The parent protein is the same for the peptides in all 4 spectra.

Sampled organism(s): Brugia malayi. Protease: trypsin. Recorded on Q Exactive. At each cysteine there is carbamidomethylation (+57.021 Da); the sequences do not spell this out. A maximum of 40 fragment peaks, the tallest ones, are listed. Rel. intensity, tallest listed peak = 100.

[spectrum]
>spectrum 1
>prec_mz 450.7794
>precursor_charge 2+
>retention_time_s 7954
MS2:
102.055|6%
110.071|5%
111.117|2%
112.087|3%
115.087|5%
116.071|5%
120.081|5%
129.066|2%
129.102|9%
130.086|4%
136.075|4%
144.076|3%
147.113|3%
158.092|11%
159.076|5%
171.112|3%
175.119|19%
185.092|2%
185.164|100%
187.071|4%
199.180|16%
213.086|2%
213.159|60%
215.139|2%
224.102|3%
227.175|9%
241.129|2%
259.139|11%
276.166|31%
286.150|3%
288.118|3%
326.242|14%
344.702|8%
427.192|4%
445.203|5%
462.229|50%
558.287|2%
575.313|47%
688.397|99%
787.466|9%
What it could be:
1) LVLLGETR - 0.99
Fragment annotation:
- y1, 175.119
- y2, 276.166
- y4, 462.229
- y5, 575.313
- y6, 688.397
- y6++, 344.702
- y7, 787.466
- b2, 213.159
- b3, 326.242
- y1-NH3, 158.092
- y2-NH3, 259.139
- y4-NH3, 445.203
- y5-NH3, 558.287
- a2, 185.164
- GE-CO internal, 159.076
- LG internal, 171.112
- GE internal, 187.071
- LL-CO internal, 199.180
- LL internal, 227.175
- GET internal, 288.118
- imm(E), 102.055
- imm(R-NH3), 112.087

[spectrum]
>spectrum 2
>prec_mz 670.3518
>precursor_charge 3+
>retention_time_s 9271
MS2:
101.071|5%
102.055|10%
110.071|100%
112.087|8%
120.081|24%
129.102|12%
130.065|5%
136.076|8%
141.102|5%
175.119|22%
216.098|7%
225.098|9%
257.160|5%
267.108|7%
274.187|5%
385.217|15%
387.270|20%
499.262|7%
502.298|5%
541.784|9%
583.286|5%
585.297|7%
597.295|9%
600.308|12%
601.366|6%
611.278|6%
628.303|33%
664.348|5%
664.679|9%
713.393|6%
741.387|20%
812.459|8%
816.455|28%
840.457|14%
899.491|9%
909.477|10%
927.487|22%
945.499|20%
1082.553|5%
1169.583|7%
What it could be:
1) RLDNELVSHESQVDLVR - 0.99
Fragment annotation:
- y1, 175.119
- y2, 274.187
- y3, 387.270
- y4, 502.298
- y5, 601.366
- y7, 816.455
- y8, 945.499
- y9, 1082.553
- y9++, 541.784
- y10, 1169.583
- y10++, 585.297
- b3, 385.217
- b4, 499.262
- b5, 628.303
- b6, 741.387
- b7, 840.457
- b8, 927.487
- b10++, 597.295
- y2-NH3, 257.160
- b5-NH3, 611.278
- b8-H2O, 909.477
- a5, 600.308
- a6, 713.393
- a7, 812.459
- a8, 899.491
- p-H2O+++, 664.348
- p-NH3+++, 664.679
- SQ internal, 216.098
- SH internal, 225.098
- HE internal, 267.108
- imm(Q), 101.071
- imm(E), 102.055
- imm(H), 110.071
- imm(R-NH3), 112.087

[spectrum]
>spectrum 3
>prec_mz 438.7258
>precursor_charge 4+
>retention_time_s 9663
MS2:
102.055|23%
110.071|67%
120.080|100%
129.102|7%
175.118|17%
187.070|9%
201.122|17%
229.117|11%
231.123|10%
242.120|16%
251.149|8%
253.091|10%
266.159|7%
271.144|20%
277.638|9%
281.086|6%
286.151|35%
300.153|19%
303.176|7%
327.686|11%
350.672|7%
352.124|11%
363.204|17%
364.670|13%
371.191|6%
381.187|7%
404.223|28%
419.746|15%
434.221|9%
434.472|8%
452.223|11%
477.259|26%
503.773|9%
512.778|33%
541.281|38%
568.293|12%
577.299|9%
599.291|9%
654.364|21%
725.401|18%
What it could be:
1) KHDAFEADLALHTQR - 0.99
Fragment annotation:
- y1, 175.118
- y2, 303.176
- y3, 404.223
- y4, 541.281
- y4++, 271.144
- y5, 654.364
- y5++, 327.686
- y6, 725.401
- y6++, 363.204
- y7++, 419.746
- y8++, 477.259
- y9++, 512.778
- y10++, 577.299
- y11+++, 434.221
- b2, 266.159
- b3, 381.187
- b4, 452.223
- b5, 599.291
- b5++, 300.153
- b6++, 364.670
- y2-NH3, 286.151
- y9-H2O++, 503.773
- y10-H2O++, 568.293
- p-NH3++++, 434.472
- DA internal, 187.070
- DL-CO internal, 201.122
- DL internal, 229.117
- LH internal, 251.149
- HD internal, 253.091
- ADLA internal, 371.191
- imm(E), 102.055
- imm(H), 110.071
- imm(F), 120.080

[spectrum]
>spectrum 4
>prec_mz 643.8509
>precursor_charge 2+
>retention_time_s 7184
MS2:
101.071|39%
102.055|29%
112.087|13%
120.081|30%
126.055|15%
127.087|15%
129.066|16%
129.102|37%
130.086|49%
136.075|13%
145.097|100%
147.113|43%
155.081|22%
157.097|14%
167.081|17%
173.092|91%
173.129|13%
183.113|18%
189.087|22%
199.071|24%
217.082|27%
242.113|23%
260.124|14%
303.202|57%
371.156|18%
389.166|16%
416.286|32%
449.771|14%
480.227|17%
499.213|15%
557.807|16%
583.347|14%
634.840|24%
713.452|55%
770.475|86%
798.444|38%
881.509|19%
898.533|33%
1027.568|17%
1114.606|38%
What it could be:
1) TASEQGPSLIGVK - 0.99
Fragment annotation:
- y1, 147.113
- y3, 303.202
- y4, 416.286
- y7, 713.452
- y8, 770.475
- y9, 898.533
- y9++, 449.771
- y10, 1027.568
- y11, 1114.606
- y11++, 557.807
- b2, 173.092
- b3, 260.124
- b4, 389.166
- y1-H2O, 129.102
- y1-NH3, 130.086
- y9-NH3, 881.509
- b2-H2O, 155.081
- b3-H2O, 242.113
- b4-H2O, 371.156
- b5-H2O, 499.213
- a2, 145.097
- p-H2O++, 634.840
- GV internal, 157.097
- SE-CO internal, 189.087
- SE-H2O internal, 199.071
- SE internal, 217.082
- imm(Q), 101.071
- imm(E), 102.055

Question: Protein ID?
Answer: BMA-SPC-1 (Bma-spc-1, A0A0H5S2L4).